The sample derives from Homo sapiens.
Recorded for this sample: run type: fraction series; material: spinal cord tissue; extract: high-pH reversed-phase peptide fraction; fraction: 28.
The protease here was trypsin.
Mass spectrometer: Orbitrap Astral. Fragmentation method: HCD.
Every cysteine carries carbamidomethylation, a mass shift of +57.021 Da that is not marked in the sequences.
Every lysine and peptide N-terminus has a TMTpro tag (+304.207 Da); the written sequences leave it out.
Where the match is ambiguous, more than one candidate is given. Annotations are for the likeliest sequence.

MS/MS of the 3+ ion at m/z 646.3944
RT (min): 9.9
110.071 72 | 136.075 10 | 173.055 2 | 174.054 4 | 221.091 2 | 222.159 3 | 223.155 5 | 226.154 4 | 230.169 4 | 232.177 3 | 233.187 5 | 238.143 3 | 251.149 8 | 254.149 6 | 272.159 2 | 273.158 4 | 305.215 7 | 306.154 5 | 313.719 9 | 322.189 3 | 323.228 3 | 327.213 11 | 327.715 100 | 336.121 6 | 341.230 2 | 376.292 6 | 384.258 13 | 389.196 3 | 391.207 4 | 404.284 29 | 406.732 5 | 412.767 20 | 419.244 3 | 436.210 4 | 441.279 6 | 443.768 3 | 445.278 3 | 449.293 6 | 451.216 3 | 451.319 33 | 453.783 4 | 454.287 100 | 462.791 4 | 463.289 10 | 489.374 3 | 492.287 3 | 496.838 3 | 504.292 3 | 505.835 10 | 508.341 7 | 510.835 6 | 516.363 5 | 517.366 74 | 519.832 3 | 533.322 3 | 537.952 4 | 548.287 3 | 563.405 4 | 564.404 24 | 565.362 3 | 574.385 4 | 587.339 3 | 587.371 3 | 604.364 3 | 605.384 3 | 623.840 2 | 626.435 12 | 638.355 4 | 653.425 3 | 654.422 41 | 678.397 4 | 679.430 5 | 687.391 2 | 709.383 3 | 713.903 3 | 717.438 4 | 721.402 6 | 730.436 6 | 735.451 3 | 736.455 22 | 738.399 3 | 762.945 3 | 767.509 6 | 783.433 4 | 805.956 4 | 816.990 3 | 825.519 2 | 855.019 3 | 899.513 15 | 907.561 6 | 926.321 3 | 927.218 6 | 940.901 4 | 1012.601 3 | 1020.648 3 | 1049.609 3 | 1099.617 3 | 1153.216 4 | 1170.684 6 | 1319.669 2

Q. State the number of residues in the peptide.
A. Residue count: 12.

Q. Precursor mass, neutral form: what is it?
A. First m/z − 1.00728, then × 3: 1936.161 Da.

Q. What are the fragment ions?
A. 110.071 = H immonium; 136.075 = Y immonium; 173.055 = GD internal; 221.091 = YG internal; 223.155 = LH-CO internal; 251.149 = LH internal; 254.149 = IGT-H2O internal; 272.159 = IGT internal; 305.215 = tag ion; 327.715 = b(3) 2+; 336.121 = YGD internal; 376.292 = a(1); 384.258 = b(4) 2+; 404.284 = b(1); 412.767 = b(5) 2+; 451.319 = y(1); 454.287 = b(6)-H2O 2+; 463.289 = b(6) 2+; 489.374 = a(2); 510.835 = b(7)-H2O 2+; 517.366 = b(2); 519.832 = b(7) 2+; 564.404 = y(2); 626.435 = a(3); 654.422 = b(3); 679.430 = y(3); 687.391 = b(10) 2+; 736.455 = y(4); 767.509 = b(4); 899.513 = y(5); 907.561 = b(6)-H2O; 1012.601 = y(6); 1020.648 = b(7)-H2O; 1170.684 = y(8)

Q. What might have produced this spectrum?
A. VLHIGTIYGDLK
Assignment confidence: very strong

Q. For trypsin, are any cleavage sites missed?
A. No missed sites.

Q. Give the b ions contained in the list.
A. b1, b2, b3, b4, b5, b6, b7 and b10.